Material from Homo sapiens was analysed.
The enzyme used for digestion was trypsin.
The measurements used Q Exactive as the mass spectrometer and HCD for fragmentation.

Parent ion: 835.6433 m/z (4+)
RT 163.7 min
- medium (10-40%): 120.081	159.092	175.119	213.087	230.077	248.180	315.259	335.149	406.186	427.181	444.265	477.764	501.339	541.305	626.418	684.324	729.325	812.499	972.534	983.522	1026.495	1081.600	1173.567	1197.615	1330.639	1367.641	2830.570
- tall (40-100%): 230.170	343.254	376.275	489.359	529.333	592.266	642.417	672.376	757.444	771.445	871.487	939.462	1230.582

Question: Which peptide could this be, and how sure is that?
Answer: (tmt)-LWLDNTENDLNQGDDHGFSPLHWAC(cam)R [0.99]

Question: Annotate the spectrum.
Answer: 175.119 y1, 335.149 y2, 406.186 y3, 592.266 y4, 729.325 y5, 939.462 y7, 1026.495 y8, 1173.567 y9, 1230.582 y10, 1367.641 y11, 684.324 y11++, 343.254 b1, 529.333 b2, 642.417 b3, 757.444 b4, 871.487 b5, 972.534 b6, 1330.639 b9, 1197.615 b8-H2O, 315.259 a1, 501.339 a2, 230.077 internal DN, 120.081 imm F, 159.092 imm W, 230.170 intact tag
Probably co-isolated: (tmt)-VDIDVPDVDVQGPDWHLK(tmt), charge 3, m/z 835.78; its peaks: 376.275 y1, 444.265 b2, 489.359 y2, 626.418 y3, 672.376 b4, 771.445 b5, 812.499 y4, 983.522 b7, 1081.600 y7